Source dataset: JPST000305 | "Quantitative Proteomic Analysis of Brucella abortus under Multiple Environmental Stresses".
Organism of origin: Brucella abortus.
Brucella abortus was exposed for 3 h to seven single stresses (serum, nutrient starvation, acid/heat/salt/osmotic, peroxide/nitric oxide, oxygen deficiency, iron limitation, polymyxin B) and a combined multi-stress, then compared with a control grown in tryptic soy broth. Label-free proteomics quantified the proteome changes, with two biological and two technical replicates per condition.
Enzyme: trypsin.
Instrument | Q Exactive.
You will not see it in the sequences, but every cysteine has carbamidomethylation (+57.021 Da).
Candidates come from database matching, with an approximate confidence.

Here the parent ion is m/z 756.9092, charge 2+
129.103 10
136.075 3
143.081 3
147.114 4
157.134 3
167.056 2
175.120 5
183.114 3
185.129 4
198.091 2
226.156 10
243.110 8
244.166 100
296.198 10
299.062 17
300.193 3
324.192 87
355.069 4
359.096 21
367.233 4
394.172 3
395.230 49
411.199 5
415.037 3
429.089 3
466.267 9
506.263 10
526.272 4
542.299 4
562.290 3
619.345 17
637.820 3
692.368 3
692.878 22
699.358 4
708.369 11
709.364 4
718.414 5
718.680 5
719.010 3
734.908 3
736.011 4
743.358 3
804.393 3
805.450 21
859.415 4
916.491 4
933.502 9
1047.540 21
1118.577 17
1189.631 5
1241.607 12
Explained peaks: y1 (147.114) | y2 (244.166) | y4 (506.263) | y5 (619.345) | y6 (718.414) | y7 (805.450) | y8 (933.502) | y9 (1047.540) | y10 (1118.577) | y11 (1189.631) | b3 (324.192) | b4 (395.230) | b5 (466.267) | b7 (708.369) | y1-H2O (129.103) | y2-H2O (226.156) | y8-NH3 (916.491) | y13-NH3++ (692.878) | b6-H2O (562.290) | a2 (183.114) | a3 (296.198) | a4 (367.233) | int. AA (143.081) | int. LA-CO (157.134) | int. LA (185.129) | int. NQ (243.110) | int. SVL (300.193)
Hits:
* (-17.03)-QVLAANQSVLFDPK | 0.99
Modifications: cyclisation to pyroglutamate on the N-terminus; Calculated mass: 1511.7984 Da; Precursor mass error: +3.6 ppm; Explained intensity: 78%; Backbone bonds with an ion: 10 of 13; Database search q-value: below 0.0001; Organism: Brucella abortus; Order not shown by the fragments: Q1-L3, F11-D12